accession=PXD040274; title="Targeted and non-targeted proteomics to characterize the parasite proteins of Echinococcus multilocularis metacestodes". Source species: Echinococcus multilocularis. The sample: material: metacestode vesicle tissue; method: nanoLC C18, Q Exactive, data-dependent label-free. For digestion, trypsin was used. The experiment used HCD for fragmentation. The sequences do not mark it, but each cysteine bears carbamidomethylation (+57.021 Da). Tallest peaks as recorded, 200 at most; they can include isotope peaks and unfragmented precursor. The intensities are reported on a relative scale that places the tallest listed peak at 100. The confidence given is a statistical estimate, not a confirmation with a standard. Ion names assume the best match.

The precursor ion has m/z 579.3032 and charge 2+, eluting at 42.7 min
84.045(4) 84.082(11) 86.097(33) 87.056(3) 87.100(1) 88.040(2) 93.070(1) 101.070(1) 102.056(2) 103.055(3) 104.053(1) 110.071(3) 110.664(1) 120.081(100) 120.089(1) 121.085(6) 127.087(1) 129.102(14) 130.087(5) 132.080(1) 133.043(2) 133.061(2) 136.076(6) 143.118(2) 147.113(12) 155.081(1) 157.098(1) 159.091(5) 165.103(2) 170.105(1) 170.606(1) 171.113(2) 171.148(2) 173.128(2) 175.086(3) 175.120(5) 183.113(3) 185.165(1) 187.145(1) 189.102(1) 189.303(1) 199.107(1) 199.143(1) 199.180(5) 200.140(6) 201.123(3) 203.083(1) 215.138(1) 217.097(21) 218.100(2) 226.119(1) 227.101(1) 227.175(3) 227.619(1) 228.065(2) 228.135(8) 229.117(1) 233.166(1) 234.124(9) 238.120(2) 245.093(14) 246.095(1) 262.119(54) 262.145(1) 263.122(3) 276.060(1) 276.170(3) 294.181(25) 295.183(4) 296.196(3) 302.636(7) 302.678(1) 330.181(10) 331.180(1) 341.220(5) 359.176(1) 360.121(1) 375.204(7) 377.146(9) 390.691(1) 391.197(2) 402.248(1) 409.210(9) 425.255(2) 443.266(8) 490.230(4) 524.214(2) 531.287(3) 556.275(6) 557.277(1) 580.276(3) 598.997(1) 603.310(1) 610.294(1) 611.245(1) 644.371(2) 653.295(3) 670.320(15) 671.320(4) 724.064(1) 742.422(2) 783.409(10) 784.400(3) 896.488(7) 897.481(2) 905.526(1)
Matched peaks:
120.081 → imm(F)
262.119 → b2
86.097 → imm(L/I)
294.181 → y2
670.320 → y5
129.102 → y1-H2O
245.093 → b2-NH3
147.113 → y1
84.082 → imm(K-NH3)
783.409 → y6
234.124 → a2
377.146 → internal NFD
409.210 → y3
228.135 → internal NL
896.488 → y7
375.204 → b3
200.140 → internal NL-CO
556.275 → y4
121.085 → imm(F) M+1
199.180 → internal LI-CO
341.220 → internal NLI
130.087 → y1-NH3
490.230 → internal INFD
295.183 → y2 M+1
671.320 → y5 M+1
263.122 → b2 M+1
227.175 → internal LI
653.295 → y5-NH3
87.056 → imm(N)
276.170 → y2-H2O
88.040 → imm(D)
391.197 → y3-H2O
524.214 → internal NFDF
557.277 → y4 M+1
87.100 → imm(L/I) M+1
246.095 → b2-NH3 M+1
Rank 1: FNLINFDFK
Assignment confidence: confident
Next best: none
PTMs: none
Chemical formula: C57H80N12O14
Monoisotopic mass: 1156.5917 Da
Precursor error: +0.1 ppm
Matched intensity: 71%
From protein: adenylate cyclase (EmuJ_001004700, A0A068YG79)
Location: 1188-1196
Stretches of unproven order: F1-N2